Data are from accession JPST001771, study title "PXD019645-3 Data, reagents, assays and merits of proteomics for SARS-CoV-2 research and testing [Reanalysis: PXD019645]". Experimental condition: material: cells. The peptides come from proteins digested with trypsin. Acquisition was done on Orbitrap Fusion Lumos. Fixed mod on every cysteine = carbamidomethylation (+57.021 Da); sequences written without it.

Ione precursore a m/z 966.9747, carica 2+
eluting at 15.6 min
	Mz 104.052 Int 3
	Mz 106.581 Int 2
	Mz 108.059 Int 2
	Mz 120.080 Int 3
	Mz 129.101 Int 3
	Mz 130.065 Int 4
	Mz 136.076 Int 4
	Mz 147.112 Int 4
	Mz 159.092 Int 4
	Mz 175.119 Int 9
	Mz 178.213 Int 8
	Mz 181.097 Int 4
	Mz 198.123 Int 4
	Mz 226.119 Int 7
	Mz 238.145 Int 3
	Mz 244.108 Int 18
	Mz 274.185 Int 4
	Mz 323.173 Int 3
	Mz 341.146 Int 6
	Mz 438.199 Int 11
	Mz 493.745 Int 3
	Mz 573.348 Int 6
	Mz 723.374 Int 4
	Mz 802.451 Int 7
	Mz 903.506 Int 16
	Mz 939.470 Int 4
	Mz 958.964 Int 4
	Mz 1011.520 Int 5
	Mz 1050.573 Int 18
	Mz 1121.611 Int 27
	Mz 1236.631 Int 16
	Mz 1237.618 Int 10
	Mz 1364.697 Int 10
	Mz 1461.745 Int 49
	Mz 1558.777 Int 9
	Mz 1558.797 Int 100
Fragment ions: 104.052 is immonium M; 120.080 is immonium F; 159.092 is immonium W; 175.119 is y1; 198.123 is PQ-CO internal; 226.119 is PQ internal; 244.108 is b2; 274.185 is y2; 323.173 is PPQ internal; 341.146 is PQD internal; 438.199 is PPQD internal; 573.348 is y4; 802.451 is y6; 903.506 is y7; 1050.573 is y8; 1121.611 is y9; 1236.631 is y10; 1364.697 is y11; 1461.745 is y12; 1558.797 is y13
Putative peptide: WGMPPQDAFTTQWLVR
ID confidence: 99%
Formula: C90H129N23O23S
Calculated mass: 1931.9352 Da
Precursor error: -0.2 ppm
Intensity explained: 81%